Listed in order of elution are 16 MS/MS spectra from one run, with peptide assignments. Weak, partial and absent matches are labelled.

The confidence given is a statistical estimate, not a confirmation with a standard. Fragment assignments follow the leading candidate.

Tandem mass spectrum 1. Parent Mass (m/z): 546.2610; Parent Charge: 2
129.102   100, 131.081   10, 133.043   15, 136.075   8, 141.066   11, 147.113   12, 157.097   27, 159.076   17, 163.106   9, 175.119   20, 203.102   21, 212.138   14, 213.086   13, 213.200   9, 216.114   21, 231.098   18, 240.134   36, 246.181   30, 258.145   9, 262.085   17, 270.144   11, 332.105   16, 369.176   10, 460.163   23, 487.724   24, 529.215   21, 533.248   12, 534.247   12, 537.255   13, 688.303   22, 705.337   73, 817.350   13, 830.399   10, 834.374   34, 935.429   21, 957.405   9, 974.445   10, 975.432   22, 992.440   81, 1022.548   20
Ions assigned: 246.181: y2 +KV | 705.337: y6 | 834.374: y7 +E | 935.429: y8 +T | 992.440: y9 +G | 157.097: b2 +VG | 258.145: b3 +T | 974.445: b9 | 487.724: b9 2+ | 688.303: y6-NH3 | 817.350: y7-NH3 | 975.432: y9-NH3 | 240.134: b3-H2O | 369.176: b4-H2O | 529.215: b5-H2O | 957.405: b9-NH3 | 129.102: a2 | 537.255: prec-H2O 2+ | 131.081: internal-GT-CO | 141.066: internal-GT-H2O | 159.076: internal-GT | 203.102: internal-TE-CO | 213.086: internal-TE-H2O | 231.098: internal-TE | 332.105: internal-C[+57.0215]GN | 460.163: internal-C[+57.0215]GNQ | 133.043: imm(C(cam))
Best match: VGTEC[+57.0215]GNQKV
Est. probability: 0.99
Precursor mass error: -0.2 ppm | Share of listed intensity explained: 80% | Specificity: one end was not made by the enzyme | Order taken from the database: C5-Q8

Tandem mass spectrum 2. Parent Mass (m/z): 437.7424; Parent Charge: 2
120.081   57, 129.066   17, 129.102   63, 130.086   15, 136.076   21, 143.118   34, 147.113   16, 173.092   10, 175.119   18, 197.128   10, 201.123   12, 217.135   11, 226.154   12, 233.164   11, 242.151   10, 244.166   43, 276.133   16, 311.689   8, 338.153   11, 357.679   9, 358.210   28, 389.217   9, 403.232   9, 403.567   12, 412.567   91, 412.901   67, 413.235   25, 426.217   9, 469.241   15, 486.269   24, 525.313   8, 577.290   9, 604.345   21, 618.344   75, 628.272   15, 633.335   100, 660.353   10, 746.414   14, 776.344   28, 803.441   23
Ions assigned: 147.113: y1 +K | 244.166: y2 +P | 358.210: y3 +N | 486.269: y4 +Q | 633.335: y5 +F | 746.414: y6 +L | 803.441: y7 +G | 129.066: b2 +AG | 242.151: b3 +L | 389.217: b4 +F | 129.102: y1-H2O | 130.086: y1-NH3 | 226.154: y2-H2O | 469.241: y4-NH3 | 120.081: imm(F)
Best match: AGLFQNPK
Est. probability: 0.99
Precursor mass error: -0.7 ppm | Share of listed intensity explained: 45% | Specificity: one end was not made by the enzyme | Order taken from the database: none

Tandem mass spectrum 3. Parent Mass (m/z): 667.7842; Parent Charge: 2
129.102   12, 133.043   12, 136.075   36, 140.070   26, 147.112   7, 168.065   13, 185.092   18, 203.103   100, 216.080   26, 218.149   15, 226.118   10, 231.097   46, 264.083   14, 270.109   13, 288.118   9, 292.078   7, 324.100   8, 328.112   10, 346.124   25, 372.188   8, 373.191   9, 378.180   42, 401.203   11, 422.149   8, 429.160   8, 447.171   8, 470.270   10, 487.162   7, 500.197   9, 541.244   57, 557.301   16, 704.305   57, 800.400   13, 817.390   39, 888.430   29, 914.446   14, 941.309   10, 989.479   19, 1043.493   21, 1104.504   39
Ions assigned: 470.270: y4 | 557.301: y5 +S | 800.400: y7 +GW | 914.446: y8 +N | 1043.493: y9 +E | 292.078: b2 +C[+57.0215]M | 133.043: a1 | 264.083: a2
Best match: C[+57.0215]MENGWSPTPR
Est. probability: 0.90
Precursor mass error: -0.4 ppm | Share of listed intensity explained: 13% | Specificity: one end was not made by the enzyme | Order taken from the database: C1-M2, G5-W6, P8-R11

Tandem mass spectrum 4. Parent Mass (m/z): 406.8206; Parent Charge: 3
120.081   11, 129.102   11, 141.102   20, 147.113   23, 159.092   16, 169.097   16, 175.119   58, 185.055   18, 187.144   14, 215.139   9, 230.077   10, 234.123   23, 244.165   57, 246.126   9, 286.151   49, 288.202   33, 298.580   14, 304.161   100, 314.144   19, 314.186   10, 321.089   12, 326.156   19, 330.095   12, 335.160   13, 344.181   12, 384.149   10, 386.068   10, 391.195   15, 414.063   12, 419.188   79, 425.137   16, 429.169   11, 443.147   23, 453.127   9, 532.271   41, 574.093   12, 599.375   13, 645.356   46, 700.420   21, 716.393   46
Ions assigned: 175.119: y1 +R | 304.161: y2 +E | 419.188: y3 +D | 532.271: y4 +L | 645.356: y5 +I | 414.063: b3 +D[+23.9581]NC[+57.0215] | 574.093: b4 +C[+57.0215] | 286.151: y2-H2O | 386.068: a3
Best match: DNC[+57.0215]C[+57.0215]ILDER, carrying an aluminium ion in place of three protons (+23.958 Da) at an undetermined site
Est. probability: 0.90

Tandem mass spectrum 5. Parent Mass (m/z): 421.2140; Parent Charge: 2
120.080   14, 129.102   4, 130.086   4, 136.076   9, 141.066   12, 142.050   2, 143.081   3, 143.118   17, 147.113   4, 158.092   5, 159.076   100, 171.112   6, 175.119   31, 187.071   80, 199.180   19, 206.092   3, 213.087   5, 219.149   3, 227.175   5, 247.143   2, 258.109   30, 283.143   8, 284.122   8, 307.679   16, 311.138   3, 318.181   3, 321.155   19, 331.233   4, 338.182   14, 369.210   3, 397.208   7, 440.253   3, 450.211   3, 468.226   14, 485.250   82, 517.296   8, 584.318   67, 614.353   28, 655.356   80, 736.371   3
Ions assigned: 175.119: y1 +R | 338.182: y2 +Y | 485.250: y3 +F | 584.318: y4 +V | 655.356: y5 +A | 187.071: b2 +DA | 258.109: b3 +A | 158.092: y1-NH3 | 321.155: y2-NH3 | 468.226: y3-NH3 | 159.076: a2 | 143.081: internal-AA | 143.118: internal-AV-CO | 171.112: internal-AV | 219.149: internal-VF-CO | 247.143: internal-VF | 283.143: internal-FY-CO | 311.138: internal-FY | 318.181: internal-AVF | 120.080: imm(F) | 136.076: imm(Y)
Best match: DAAVFYR
Est. probability: 0.99
Precursor mass error: +0.5 ppm | Share of listed intensity explained: 81% | Specificity: one end was not made by the enzyme | Order taken from the database: D1-A2

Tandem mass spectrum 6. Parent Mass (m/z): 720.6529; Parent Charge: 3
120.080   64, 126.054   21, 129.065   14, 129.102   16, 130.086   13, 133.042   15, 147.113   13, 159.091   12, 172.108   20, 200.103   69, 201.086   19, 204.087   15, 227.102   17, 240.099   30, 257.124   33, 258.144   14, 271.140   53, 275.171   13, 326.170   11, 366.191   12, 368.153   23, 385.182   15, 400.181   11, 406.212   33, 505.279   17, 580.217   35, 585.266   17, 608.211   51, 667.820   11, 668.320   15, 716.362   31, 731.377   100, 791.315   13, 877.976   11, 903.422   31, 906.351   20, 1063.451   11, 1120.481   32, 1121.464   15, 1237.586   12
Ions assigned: 147.113: y1 +K | 275.171: y2 +Q | 406.212: y3 +M | 505.279: y4 +V | 731.377: y6 +PE | 366.191: y6 2+ | 903.422: y8 +GD | 1063.451: y9 +C[+57.0215] | 1120.481: y10 +G | 200.103: b2 +[+43.0058]-GV | 271.140: b3 +A | 400.181: b4 +E | 129.102: y1-H2O | 130.086: y1-NH3 | 258.144: y2-NH3 | 172.108: a2 | 201.086: internal-AE | 227.102: internal-PE | 257.124: internal-QQ | 326.170: internal-PEV | 385.182: internal-QQQ | 585.266: internal-PEVMQ | 133.042: imm(C(cam))
Best match: [+43.0058]-GVAEQQQQQGC[+57.0215]GDPEVMQK
Est. probability: 0.85
Precursor mass error: -0.1 ppm | Share of listed intensity explained: 60% | Order taken from the database: G1-V2, G12-D13, P14-E15

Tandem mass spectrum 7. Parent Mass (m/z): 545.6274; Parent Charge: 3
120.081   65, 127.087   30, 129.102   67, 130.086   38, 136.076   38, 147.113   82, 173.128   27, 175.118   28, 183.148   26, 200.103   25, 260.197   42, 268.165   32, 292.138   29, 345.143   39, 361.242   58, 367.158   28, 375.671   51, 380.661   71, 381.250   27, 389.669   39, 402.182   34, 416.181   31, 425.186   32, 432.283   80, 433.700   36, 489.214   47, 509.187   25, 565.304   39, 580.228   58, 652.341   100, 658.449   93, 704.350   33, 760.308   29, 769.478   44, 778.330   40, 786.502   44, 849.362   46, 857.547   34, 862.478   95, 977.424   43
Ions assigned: 147.113: y1 +K | 260.197: y2 +L | 361.242: y3 +T | 432.283: y4 +A | 658.449: y6 +LI | 786.502: y7 +Q | 857.547: y8 +A | 580.228: b5 | 778.330: b7 +PT | 389.669: b7 2+ | 849.362: b8 +A | 425.186: b8 2+ | 977.424: b9 +Q | 489.214: b9 2+ | 129.102: y1-H2O | 130.086: y1-NH3 | 769.478: y7-NH3 | 402.182: b4-H2O | 760.308: b7-H2O | 380.661: b7-H2O 2+ | 416.181: b8-H2O 2+ | 200.103: internal-AQ | 292.138: internal-PH[+57.0215]
Best match: AGPH[+57.0215]C[+57.0215]PTAQLIATLK
Est. probability: 0.50
Close rivals: [+57.0215]-AGPHC[+57.0215]PTAQLIATLK, probability 0.15

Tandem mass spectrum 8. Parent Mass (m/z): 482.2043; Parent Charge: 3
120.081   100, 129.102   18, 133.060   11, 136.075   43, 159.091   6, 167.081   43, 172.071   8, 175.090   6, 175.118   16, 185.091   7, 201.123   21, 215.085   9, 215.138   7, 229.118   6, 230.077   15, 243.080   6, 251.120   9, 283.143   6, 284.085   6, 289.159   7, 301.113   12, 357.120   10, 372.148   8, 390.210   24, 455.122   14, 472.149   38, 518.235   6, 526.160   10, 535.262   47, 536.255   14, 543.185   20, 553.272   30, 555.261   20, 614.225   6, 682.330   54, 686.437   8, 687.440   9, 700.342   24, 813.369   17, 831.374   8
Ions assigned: 175.118: y1 +R | 289.159: y2 +N | 390.210: y3 +T | 553.272: y4 +Y | 700.342: y5 +F | 831.374: y6 +M | 243.080: b2 +[-18.0106]-EM | 357.120: b3 +N | 472.149: b4 +D | 543.185: b5 +A | 614.225: b6 +A | 535.262: y4-H2O | 682.330: y5-H2O | 813.369: y6-H2O | 455.122: b4-NH3 | 526.160: b5-NH3 | 215.085: a2 | 230.077: internal-ND | 301.113: internal-NDA | 372.148: internal-NDAA | 120.081: imm(F) | 136.075: imm(Y)
Best match: [-18.0106]-EMNDAAMFYTNR
Est. probability: 0.40

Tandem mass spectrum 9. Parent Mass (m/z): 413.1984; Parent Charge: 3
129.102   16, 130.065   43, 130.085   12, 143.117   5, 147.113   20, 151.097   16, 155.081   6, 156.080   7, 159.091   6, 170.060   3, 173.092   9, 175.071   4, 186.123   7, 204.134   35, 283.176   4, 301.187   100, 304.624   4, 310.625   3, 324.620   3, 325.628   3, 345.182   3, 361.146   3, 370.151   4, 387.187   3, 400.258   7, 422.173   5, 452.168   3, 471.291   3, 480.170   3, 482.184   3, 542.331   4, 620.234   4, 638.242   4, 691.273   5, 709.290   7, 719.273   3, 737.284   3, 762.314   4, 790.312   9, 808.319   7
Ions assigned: 147.113: y1 +K | 204.134: y2 +G | 301.187: y3 +P | 151.097: y3 2+ | 400.258: y4 +V | 471.291: y5 +A | 542.331: y6 +A | 129.102: y1-H2O | 130.085: y1-NH3 | 186.123: y2-H2O | 283.176: y3-H2O | 155.081: internal-PG | 159.091: imm(W)
Best match: DSPSVWAAVPGK, carrying an aluminium ion in place of three protons (+23.958 Da) at an undetermined site
Est. probability: 0.90

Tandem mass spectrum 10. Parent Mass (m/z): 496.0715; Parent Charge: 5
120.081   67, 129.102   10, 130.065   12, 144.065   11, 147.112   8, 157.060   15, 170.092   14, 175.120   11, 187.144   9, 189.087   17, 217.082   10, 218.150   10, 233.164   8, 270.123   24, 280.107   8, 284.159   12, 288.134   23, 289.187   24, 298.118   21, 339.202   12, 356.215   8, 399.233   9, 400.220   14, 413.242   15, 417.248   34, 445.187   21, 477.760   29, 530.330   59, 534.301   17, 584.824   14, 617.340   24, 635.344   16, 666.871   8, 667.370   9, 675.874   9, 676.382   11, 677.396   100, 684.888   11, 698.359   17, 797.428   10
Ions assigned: 175.120: y1 +R | 356.215: y6 2+ | 413.242: y7 2+ +N | 477.760: y8 2+ +E | 534.301: y9 2+ +L | 584.824: y10 2+ +T | 635.344: y11 2+ +T | 684.888: y12 2+ +V | 217.082: b2 +DT | 675.874: y12-H2O 2+ | 676.382: y12-NH3 2+ | 189.087: a2 | 284.159: internal-LT[-18.0106]S
Best match: DTLT[-18.0106]SRPAQGVVTTLENVSPPRR
Est. probability: 0.20
Close rivals: DTLTS[-18.0106]RPAQGVVTTLENVSPPRR, probability 0.15

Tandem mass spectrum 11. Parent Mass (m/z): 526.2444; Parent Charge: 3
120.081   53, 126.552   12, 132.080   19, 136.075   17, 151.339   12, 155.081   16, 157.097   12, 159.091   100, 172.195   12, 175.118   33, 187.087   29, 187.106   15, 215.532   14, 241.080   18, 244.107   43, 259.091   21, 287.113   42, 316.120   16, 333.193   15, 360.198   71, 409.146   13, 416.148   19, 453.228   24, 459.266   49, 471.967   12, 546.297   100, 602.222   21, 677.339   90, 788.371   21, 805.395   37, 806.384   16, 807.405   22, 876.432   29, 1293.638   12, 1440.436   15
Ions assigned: 175.118: y1 +R | 360.198: y3 +GQ | 459.266: y4 +V | 546.297: y5 +S | 677.339: y6 +M | 805.395: y7 +Q | 876.432: y8 +A | 287.113: b2 +[+43.0058]-GW | 602.222: b5 +EEG | 788.371: y7-NH3 | 157.097: internal-GV | 187.106: internal-SV | 241.080: internal-EE-H2O | 259.091: internal-EE | 159.091: imm(W)
Best match: [+43.0058]-GWEEGVAQMSVGQR
Est. probability: 0.80

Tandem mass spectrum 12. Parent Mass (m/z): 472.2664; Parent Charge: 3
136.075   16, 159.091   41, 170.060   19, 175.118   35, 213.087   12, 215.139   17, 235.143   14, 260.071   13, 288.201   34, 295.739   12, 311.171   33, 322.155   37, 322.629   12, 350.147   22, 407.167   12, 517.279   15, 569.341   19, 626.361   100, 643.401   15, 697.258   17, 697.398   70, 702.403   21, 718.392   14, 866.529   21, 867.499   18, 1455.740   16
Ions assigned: 175.118: y1 +R | 288.201: y2 +L | 569.341: y5 +N[-17.0265]AI | 626.361: y6 +G | 697.398: y7 +A | 867.499: y9 +GL | 350.147: b2 +WY | 718.392: b6 | 322.155: a2 | 136.075: imm(Y) | 159.091: imm(W)
Best match: WYVVGLAGN[-17.0265]AILR
Est. probability: 0.70

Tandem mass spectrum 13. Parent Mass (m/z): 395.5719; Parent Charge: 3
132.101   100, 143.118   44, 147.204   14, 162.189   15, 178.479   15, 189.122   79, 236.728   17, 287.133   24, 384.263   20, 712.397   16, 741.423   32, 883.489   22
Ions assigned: 132.101: y1 +L | 189.122: y2 +G | 384.263: b3 +[+43.0058]-KLV | 741.423: b7 | 883.489: b9 +AA | 712.397: y8-H2O | 287.133: internal-ASQ
Best match: [+43.0058]-KLVAASQAALGL
Est. probability: 0.35

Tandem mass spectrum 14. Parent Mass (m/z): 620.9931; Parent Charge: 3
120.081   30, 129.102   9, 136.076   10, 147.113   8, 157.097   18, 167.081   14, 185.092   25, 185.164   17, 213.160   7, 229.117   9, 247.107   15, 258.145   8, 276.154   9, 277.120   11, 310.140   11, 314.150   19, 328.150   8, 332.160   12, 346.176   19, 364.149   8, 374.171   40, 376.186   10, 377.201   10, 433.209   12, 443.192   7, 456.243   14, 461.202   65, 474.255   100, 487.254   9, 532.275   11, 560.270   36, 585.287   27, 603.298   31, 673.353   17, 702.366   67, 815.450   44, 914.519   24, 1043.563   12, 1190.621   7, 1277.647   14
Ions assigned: 147.113: y1 +K | 276.154: y2 +E | 377.201: y3 +T | 474.255: y4 +P | 603.298: y5 +E | 702.366: y6 +V | 815.450: y7 +I | 914.519: y8 +V | 1043.563: y9 +E | 1190.621: y10 +F | 374.171: b3 +[-18.0106]-EYV | 487.254: b4 +L | 129.102: y1-H2O | 258.145: y2-H2O | 456.243: y4-H2O | 229.117: y4-NH3 2+ | 585.287: y5-H2O | 247.107: a2 | 346.176: a3 | 157.097: internal-PS-CO | 167.081: internal-PS-H2O | 185.092: internal-PS | 185.164: internal-VL-CO | 213.160: internal-VL | 277.120: internal-FE | 310.140: internal-EPT-H2O | 314.150: internal-PSF-H2O | 328.150: internal-EPT | 332.160: internal-PSF | 364.149: internal-SFE | 376.186: internal-FEV | 461.202: internal-PSFE | 560.270: internal-PSFEV | 673.353: internal-PSFEVI | 120.081: imm(F) | 136.076: imm(Y)
Best match: [-18.0106]-EYVLPSFEVIVEPTEK
Est. probability: 0.75

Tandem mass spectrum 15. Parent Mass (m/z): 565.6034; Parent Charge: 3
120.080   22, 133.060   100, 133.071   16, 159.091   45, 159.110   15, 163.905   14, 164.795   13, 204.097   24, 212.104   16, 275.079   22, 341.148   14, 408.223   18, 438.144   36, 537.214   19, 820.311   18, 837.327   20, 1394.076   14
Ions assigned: 133.060: y1 +N | 204.097: y2 +A | 275.079: b2 +C[+57.0215]N | 438.144: b3 +Y | 537.214: b4 +V | 837.327: b6 +NW | 820.311: b6-NH3 | 159.091: imm(W)
Best match: C[+57.0215]NYVNWIQQTIAAN
Est. probability: 0.90
Precursor mass error: +0.1 ppm | Share of listed intensity explained: 67% | Specificity: one end was not made by the enzyme | Order taken from the database: C1-N2, N5-W6, I7-A12

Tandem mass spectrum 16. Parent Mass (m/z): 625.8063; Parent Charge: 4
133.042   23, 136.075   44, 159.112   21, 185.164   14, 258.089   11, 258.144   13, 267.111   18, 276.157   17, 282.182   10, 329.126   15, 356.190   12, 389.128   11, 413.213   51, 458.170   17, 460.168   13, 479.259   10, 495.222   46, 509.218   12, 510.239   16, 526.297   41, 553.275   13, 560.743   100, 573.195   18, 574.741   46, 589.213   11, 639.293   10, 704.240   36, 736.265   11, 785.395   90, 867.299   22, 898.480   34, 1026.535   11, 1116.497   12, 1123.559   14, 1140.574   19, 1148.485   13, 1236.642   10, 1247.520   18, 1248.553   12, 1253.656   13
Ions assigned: 276.157: y2 +EK | 413.213: y3 +H | 526.297: y4 +L | 785.395: y6 +C[+57.0215]V | 898.480: y7 +L | 1026.535: y8 +Q | 1140.574: y9 +N | 1253.656: y10 +L | 389.128: b3 +MPC[+57.0215] | 460.168: b4 +A | 589.213: b5 +E | 704.240: b6 +D | 867.299: b7 +Y | 1148.485: b10 +LS[-18.0106]V | 1247.520: b11 +V | 258.144: y2-H2O | 1123.559: y9-NH3 | 1236.642: y10-NH3 | 258.089: internal-PC[+57.0215] | 267.111: internal-HE | 282.182: internal-LS[-18.0106]V | 329.126: internal-PC[+57.0215]A | 356.190: internal-LNQ | 458.170: internal-PC[+57.0215]AE | 479.259: internal-VLHE | 573.195: internal-PC[+57.0215]AED | 133.042: imm(C(cam)) | 136.075: imm(Y)
Best match: MPC[+57.0215]AEDYLS[-18.0106]VVLNQLC[+57.0215]VLHEK
Est. probability: 0.80

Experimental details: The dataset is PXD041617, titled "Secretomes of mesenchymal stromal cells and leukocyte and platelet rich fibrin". The sample was taken from Homo sapiens. Experimental condition: material: L-PRF conditioned medium; extract: conditioned medium, 3 kDa ultrafiltration. enzyme=trypsin. MS/MS on LTQ Orbitrap Elite, fragmentation by HCD.